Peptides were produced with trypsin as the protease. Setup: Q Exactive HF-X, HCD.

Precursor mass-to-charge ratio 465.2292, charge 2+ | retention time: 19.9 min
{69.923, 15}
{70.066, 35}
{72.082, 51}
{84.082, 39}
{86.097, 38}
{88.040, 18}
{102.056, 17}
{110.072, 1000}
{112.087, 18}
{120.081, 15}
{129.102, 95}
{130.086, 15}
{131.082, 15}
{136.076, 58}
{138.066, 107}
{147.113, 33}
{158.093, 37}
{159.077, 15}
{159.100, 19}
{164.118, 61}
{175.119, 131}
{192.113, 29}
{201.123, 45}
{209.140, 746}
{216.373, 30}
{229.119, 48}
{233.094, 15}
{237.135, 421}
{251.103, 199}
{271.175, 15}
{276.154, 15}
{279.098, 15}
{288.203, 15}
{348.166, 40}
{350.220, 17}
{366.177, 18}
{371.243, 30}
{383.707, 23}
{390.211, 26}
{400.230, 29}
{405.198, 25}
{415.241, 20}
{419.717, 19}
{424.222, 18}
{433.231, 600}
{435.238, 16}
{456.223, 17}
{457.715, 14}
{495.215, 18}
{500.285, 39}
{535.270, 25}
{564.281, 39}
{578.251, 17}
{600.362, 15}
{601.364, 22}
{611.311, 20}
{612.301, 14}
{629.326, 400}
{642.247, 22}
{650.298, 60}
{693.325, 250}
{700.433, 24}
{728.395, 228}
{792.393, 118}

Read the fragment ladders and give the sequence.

In neutral form, the 2+ precursor at m/z 465.2292 has a mass of 928.444 Da.

y ladder (C-terminus first), start = water + proton (19.018):
y1 175.119: +156.101 = R
y2 288.203: +113.084 = L/I
y3 435.238: +147.035 = M(+15.99)
y4 564.281: +129.043 = E
y5 693.325: +129.044 = E
y6 792.393: +99.068 = V
MH+ minus the last y ion: 137.06 = H

The b ions, taken from the N-terminus, build up from a proton (1.007):
b2 237.135: +236.128 = a gap that could be H + V
b3 366.177: +129.042 = E
b4 495.215: +129.038 = E
From the last b ion to the whole peptide (MH+, less water): 416.23 = an unassigned stretch

For the matched peptide, HVEEM[Oxidation]IR, the calculated mass is 928.444 Da. The mass differences alone cannot distinguish L from I.

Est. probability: 99%
Peak labels:
175.119 y1 +R
288.203 y2 +I
435.238 y3 +M[Oxidation]
564.281 y4 +E
693.325 y5 +E
792.393 y6 +V
237.135 b2 +HV
366.177 b3 +E
495.215 b4 +E
158.093 y1-NH3
271.175 y2-NH3
371.243 y3-CH4SO
500.285 y4-CH4SO
629.326 y5-CH4SO
728.395 y6-CH4SO
348.166 b3-H2O
209.140 a2
433.231 prec-CH4SO++
456.223 prec-H2O++
201.123 int(VE-CO)
229.119 int(VE)
72.082 imm(V)
86.097 imm(L/I)
102.056 imm(E)
110.072 imm(H)
112.087 imm(R-NH3)